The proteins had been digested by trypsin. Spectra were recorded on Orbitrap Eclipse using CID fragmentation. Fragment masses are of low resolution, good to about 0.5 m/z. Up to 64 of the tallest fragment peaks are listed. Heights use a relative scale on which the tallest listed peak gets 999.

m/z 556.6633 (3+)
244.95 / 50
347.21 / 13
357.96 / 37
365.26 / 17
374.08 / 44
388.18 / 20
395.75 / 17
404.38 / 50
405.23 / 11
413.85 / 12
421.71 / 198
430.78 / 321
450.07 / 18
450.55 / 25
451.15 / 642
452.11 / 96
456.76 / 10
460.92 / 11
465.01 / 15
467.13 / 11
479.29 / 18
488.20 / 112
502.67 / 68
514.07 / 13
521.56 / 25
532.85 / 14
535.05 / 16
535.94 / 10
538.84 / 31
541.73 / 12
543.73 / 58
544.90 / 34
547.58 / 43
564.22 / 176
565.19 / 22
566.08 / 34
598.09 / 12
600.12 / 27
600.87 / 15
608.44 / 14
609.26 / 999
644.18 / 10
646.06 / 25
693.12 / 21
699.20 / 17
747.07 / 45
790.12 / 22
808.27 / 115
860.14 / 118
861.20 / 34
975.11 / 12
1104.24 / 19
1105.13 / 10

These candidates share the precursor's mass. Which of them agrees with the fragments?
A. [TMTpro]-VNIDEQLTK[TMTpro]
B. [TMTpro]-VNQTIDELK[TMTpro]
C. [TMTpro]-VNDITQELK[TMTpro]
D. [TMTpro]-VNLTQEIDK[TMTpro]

Choose B, [TMTpro]-VNQTIDELK[TMTpro]. The counts of b and y ions that match are 2 for A, 12 for B, 7 for C and 5 for D.

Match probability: 0.99
Fragment annotation: 374.08 -> b4++, 421.71 -> b5-H2O++, 430.78 -> b5++, 451.15 -> y1, 452.11 -> y1 13C, 488.20 -> b6++, 502.67 -> y6-H2O++, 543.73 -> b7-H2O++, 564.22 -> y2, 565.19 -> y2 13C, 600.12 -> b8-H2O++, 609.26 -> b8++, 646.06 -> b3, 693.12 -> y3, 747.07 -> b4, 808.27 -> y4, 860.14 -> b5, 861.20 -> b5 13C